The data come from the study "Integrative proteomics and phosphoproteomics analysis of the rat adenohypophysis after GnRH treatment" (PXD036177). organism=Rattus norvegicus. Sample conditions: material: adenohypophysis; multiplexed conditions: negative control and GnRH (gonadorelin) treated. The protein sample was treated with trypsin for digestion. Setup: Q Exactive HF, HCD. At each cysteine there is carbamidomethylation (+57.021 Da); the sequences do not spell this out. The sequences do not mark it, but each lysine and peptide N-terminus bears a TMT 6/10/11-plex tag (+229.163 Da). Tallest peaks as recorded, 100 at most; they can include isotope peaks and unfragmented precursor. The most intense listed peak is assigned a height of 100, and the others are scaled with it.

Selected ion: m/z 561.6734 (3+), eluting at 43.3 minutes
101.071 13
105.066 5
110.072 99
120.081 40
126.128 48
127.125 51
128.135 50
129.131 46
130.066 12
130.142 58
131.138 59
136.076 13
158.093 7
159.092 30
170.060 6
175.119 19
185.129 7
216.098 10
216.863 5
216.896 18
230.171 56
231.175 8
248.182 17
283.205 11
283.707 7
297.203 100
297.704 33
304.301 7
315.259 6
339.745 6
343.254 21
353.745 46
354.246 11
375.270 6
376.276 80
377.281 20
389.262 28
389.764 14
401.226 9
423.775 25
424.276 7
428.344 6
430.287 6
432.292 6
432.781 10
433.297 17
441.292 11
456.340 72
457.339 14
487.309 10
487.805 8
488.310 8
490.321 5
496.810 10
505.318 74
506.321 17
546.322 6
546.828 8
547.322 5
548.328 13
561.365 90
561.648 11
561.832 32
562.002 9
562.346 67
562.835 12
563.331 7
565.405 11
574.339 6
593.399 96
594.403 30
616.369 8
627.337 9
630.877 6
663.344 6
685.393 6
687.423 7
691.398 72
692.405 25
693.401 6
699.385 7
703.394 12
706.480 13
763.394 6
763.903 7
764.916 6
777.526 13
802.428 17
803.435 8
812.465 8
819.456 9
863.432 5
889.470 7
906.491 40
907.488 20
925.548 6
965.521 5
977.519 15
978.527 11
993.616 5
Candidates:
* LIHLASQWEK: near certain, 99%
Elemental formula: C73[13C]8H129N17[15N]2O19
Error: +3.7 ppm
Intensity explained: 72%
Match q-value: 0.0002
Assigned peaks: b(3)^2 297.20 | imm(H) 110.07 | b(3) 593.40 | y(1) 376.28 | y(2) 505.32 | y(3) 691.40 | b(2) 456.34 | reporter ion 131.14 | reporter ion 130.14 | cleaved tag 230.17 | reporter ion 127.13 | reporter ion 128.14 | reporter ion 126.13 | reporter ion 129.13 | b(4)^2 353.75 | y(5) 906.49 | b(3)^2+i 297.70 | b(3)+i 594.40 | imm(W) 159.09 | b(5)^2 389.26 | y(3)+i 692.41 | b(6)-H2O^2 423.78 | b(1) 343.25 | y(1)+i 377.28 | y(5)+i 907.49 | y(2)+i 506.32 | y(4)-NH3 802.43 | y(6) 977.52 | b(5)^2+i 389.76 | b(2)+i 457.34 | b(5) 777.53 | imm(Q) 101.07 | b(4) 706.48 | b(4)^2+i 354.25 | y(6)+i 978.53 | a(3) 565.41 | b(6)^2 432.78 | internal-SQ 216.10 | b(7)^2 496.81 | y(2)-H2O 487.31 | y(4)-H2O^2 401.23 | y(4) 819.46 | cleaved tag+i 231.18 | b(7)-H2O^2 487.81 | y(4)-NH3+i 803.44 | b(7)-H2O^2+i 488.31 | b(6)-H2O^2+i 424.28 | y(5)-NH3 889.47 | internal-LA 185.13 | a(1) 315.26 | a(2) 428.34